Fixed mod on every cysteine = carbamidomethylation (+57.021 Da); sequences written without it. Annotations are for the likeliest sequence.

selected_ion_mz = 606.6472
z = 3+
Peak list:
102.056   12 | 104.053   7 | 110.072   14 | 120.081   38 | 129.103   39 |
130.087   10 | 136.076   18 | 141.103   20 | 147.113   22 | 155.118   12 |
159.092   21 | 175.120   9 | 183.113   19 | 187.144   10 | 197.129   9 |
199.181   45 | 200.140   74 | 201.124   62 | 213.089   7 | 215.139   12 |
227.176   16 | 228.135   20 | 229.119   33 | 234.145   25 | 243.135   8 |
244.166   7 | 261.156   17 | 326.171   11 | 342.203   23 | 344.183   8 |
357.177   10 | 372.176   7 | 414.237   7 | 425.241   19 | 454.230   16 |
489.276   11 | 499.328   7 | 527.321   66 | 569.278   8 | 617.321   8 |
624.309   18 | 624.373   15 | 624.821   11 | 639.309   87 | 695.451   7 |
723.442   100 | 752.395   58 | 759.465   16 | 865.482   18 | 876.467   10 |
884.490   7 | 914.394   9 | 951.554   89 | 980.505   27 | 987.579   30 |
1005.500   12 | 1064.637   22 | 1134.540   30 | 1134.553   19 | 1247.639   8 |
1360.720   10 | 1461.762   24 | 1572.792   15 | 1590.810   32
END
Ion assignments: E immonium = 102.056, M immonium = 104.053, y1-H2O = 129.103, y1-NH3 = 130.087, y1 = 147.113, a2 = 200.140, b2 = 228.135, y2 = 261.156, int LET-H2O = 326.171, int LET = 344.183, b3 = 357.177, int LEE = 372.176, y4 = 489.276, y5 = 617.321, y10++ = 624.309, y7 = 876.467, y8 = 1005.500, y9 = 1134.540, y10 = 1247.639, y11 = 1360.720, y12 = 1461.762, y13-H2O = 1572.792, y13 = 1590.810
ID: NLETILEEMKQEVNK - 99%
Modified residues: none
Molecular formula: C77H132N20O28S
Calculated mass: 1816.9241 Da
Share of listed intensity explained: 28%
Bond coverage: 11 of 14
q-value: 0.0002
Protein: Syntaxin, putative (Tb10.61.1980, Q388D5)
Location: 93-107
Species: Trypanosoma brucei
Observed mass: 1816.920 Da
Residues whose order the peaks leave open: N1-L2, M9-K10, E12-V13

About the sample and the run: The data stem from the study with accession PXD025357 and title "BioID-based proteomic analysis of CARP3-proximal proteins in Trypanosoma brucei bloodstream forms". The origin of the sample is Trypanosoma brucei. Conditions of this sample: material: cells; time: bloodstream form. Digestion was done with trypsin. Mass spectrometer: Q Exactive. Fragments with a clear isotope pattern were recalculated as singly charged ions.